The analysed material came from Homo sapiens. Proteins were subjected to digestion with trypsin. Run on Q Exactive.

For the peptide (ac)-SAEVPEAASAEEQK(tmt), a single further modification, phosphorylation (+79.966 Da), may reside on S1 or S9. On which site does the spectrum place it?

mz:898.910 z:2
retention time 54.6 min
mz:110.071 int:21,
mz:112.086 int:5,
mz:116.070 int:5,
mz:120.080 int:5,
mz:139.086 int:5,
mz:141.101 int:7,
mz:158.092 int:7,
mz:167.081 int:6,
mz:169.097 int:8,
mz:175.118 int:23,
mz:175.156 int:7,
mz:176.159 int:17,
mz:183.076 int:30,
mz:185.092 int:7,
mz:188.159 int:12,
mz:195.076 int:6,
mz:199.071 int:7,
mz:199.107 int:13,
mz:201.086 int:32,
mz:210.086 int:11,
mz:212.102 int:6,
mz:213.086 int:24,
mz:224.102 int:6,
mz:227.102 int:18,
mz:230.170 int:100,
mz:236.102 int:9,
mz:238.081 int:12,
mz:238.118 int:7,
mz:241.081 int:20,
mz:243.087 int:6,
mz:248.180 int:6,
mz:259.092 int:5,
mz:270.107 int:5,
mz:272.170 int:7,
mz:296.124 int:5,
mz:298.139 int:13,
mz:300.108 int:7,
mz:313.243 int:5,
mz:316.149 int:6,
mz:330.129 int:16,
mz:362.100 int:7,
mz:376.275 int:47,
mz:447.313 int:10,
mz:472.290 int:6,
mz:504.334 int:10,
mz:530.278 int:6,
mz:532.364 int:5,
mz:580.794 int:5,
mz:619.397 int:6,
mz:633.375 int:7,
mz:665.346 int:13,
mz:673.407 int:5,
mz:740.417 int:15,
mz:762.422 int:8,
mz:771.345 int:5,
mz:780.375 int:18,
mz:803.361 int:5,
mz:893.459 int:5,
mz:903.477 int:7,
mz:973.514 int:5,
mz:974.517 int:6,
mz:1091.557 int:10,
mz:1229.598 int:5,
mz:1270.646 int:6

Judged by b2 at 201.086 and b3 at 330.129, the fit is to S9 and not to S1. S9 is the modified position, so the peptide reads (ac)-SAEVPEAAS(ph)AEEQK(tmt).

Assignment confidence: 0.99
What each peak is: 230.170: cleaved tag; 376.275: y1; 201.086: b2; 183.076: b2-H2O; 330.129: b3; 298.139: int(PEA); 504.334: y2; 762.422: y4; 633.375: y3; 974.517: y7-H3PO4 isotope; 1270.646: y10-H3PO4; 973.514: y7-H3PO4